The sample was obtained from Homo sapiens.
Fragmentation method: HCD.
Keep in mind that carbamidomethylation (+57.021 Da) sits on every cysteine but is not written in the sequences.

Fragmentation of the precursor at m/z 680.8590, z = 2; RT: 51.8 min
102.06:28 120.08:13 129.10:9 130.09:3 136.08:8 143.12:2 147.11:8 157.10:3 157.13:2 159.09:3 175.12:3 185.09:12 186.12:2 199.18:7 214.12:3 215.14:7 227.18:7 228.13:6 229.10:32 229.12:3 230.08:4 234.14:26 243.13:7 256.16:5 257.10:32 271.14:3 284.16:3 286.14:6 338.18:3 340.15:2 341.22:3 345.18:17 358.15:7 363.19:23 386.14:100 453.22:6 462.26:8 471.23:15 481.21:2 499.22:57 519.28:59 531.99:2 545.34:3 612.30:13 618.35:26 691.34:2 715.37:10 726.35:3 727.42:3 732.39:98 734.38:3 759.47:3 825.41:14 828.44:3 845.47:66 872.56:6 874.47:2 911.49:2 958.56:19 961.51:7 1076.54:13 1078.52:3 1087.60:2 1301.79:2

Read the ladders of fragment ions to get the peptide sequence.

The neutral mass calculated from the precursor m/z 680.8590 and charge 2+ is 1359.703 Da.

y ladder, read from the C-terminal end, beginning with water plus a proton (19.018):
y1 147.11: +128.09 = K
y2 234.14: +87.03 = S
y3 363.19: +129.05 = E
y4 462.26: +99.07 = V
y5 519.28: +57.02 = G
y6 618.35: +99.07 = V
y7 732.39: +114.04 = N
y8 845.47: +113.08 = L/I
y9 958.56: +113.09 = L/I
y10 1087.60: +129.04 = E
Delta mass, final y ion to intact peptide (MH+): 273.11 = possibly C(+57.02) + L/I, or S + W (order not shown)

That gives <273.11>ELLNVGVESK; these steps do not settle the rest. Mass does not tell L from I, so L stands for either.

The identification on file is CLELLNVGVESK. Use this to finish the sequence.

The gap of 273.11 is C(cam)L, calculated 273.115.
Whole peptide: calculated 1359.707 Da, measured 1359.703.

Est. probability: 0.99
Peak annotations: {"102.06": "E immonium", "129.10": "y1-18", "130.09": "y1-17", "147.11": "y1", "157.10": "VG internal", "186.12": "NV-28 internal", "199.18": "LL-28 internal", "214.12": "NV internal", "215.14": "LE-28 internal", "227.18": "LL internal", "228.13": "LN internal", "229.12": "VE internal", "234.14": "y2", "243.13": "LE internal", "256.16": "VGV internal", "271.14": "NVG internal", "286.14": "GVE internal", "341.22": "LLN internal", "345.18": "y3-18", "363.19": "y3", "462.26": "y4", "519.28": "y5", "618.35": "y6", "715.37": "y7-17", "726.35": "b6-17", "732.39": "y7", "825.41": "b7-17", "828.44": "y8-17", "845.47": "y8", "958.56": "y9", "1087.60": "y10"}